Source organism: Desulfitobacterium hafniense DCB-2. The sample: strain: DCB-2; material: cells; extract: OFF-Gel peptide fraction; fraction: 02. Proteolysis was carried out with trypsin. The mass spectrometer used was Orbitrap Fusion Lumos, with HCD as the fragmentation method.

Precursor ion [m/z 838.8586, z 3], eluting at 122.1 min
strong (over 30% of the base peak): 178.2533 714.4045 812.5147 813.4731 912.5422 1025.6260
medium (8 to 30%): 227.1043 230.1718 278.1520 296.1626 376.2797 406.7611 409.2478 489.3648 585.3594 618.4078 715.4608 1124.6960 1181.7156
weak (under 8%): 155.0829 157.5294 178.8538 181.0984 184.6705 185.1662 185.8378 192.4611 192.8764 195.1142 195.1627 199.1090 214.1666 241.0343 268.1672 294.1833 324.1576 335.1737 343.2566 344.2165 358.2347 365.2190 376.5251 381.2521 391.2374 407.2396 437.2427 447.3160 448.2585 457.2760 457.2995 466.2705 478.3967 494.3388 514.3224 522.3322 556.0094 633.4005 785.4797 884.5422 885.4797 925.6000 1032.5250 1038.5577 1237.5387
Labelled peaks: y1 at 376.2797, y2 at 489.3648, y3 at 618.4078, y4 at 715.4608, y4^2+ at 358.2347, y5 at 812.5147, y5^2+ at 406.7611, y6 at 925.6000, b1 at 344.2165, b2 at 457.2995, b3 at 514.3224, b4 at 585.3594, b5 at 714.4045, b6 at 813.4731, b7 at 912.5422, b8 at 1025.6260, b9 at 1124.6960, b10 at 1181.7156, a6 at 785.4797, a7 at 884.5422, internal-GP at 155.0829, internal-PT-18 at 181.0984, internal-PP at 195.1142, internal-PT at 199.1090, internal-PE at 227.1043, internal-PPT-18 at 278.1520, internal-PPT at 296.1626, internal-PPE at 324.1576, internal-PPTL at 409.2478, internal-LPPE at 437.2427, internal-PPTLL at 522.3322, tag ion at 230.1718
Sequences that fit: {"(+229.16)-NLGAEVVLVGPPTLLPPEIK(+229.16)": "very strong"}
Modifications: a TMT 6/10/11-plex tag on the N-terminus and a TMT 6/10/11-plex tag on K20; Chemical formula: C112[13C]8H202N24[15N]2O31; Monoisotopic mass: 2513.5238 Da; Precursor mass error: +12.0 ppm; Matched intensity: 76%; Bonds covered: 16 of 19; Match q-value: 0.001; From protein: Aspartate carbamoyltransferase catalytic subunit (pyrB, B8FT13); Residues: 180-199; Species: Desulfitobacterium hafniense; Neutral mass: 2513.554 Da; Stretches of unproven order: P11-L14